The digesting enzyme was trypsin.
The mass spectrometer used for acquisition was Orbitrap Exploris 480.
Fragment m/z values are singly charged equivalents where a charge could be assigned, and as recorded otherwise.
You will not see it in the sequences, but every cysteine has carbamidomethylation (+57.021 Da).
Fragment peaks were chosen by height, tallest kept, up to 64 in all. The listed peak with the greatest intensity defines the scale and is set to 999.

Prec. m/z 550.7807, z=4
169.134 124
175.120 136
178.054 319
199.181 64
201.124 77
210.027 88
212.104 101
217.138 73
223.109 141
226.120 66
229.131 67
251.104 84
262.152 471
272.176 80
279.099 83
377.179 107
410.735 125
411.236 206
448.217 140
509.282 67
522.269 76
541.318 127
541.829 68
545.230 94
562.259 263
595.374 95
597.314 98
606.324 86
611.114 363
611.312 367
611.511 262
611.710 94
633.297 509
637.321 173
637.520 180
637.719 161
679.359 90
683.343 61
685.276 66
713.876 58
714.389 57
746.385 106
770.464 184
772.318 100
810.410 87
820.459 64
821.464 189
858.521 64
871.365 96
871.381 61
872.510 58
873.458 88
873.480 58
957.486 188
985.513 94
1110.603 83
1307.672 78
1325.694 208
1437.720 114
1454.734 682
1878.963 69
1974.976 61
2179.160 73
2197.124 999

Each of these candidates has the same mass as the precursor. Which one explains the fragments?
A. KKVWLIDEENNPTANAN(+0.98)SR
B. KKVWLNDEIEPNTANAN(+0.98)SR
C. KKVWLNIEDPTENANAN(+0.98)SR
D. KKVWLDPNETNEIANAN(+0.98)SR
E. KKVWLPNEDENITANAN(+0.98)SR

KKVWLDPNETNEIANAN(+0.98)SR, choice D. Counting the matched b and y ions gives 6 for A, 6 for B, 6 for C, 12 for D and 7 for E.

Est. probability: 99%
Peak annotations:
1454.734 b12
633.297 y6
262.152 y2
562.259 y5
1325.694 b11
770.464 b6
448.217 y4
175.120 y1
1437.720 b12-NH3
377.179 y3
746.385 y7
597.314 b10-H2O^2
545.230 y5-NH3
606.324 b10^2
1110.603 b9
1307.672 b11-H2O